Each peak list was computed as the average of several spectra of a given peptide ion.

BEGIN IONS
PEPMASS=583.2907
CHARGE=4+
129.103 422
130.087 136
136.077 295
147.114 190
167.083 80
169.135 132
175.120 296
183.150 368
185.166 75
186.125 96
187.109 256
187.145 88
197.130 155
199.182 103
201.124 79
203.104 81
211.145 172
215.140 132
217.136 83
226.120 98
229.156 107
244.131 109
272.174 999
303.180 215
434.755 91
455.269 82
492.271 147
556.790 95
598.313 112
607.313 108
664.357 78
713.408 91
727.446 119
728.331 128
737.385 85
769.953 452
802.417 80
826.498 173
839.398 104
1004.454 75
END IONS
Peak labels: {"175.120": "y1", "303.180": "y2", "728.331": "y5", "1004.454": "y7", "434.755": "b7++", "492.271": "b8++", "556.790": "b9++", "607.313": "b10++", "737.385": "b12++", "598.313": "b10-H2O++", "136.077": "immonium Y"}
Proposed sequence: RRDILVDDETLFEFYDQR - very strong, 99%
Modifications: none
Chemical formula: C103H156N28O34
Intensity explained: 24%
Backbone bonds with an ion: 9 of 17
Protein: ATP-dependent RNA helicase HrpA (hrpA, P43329)
Order not shown by the fragments: R1-D7, F14-D16

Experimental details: Material from Escherichia coli was analysed. Ion dissociation was performed by HCD.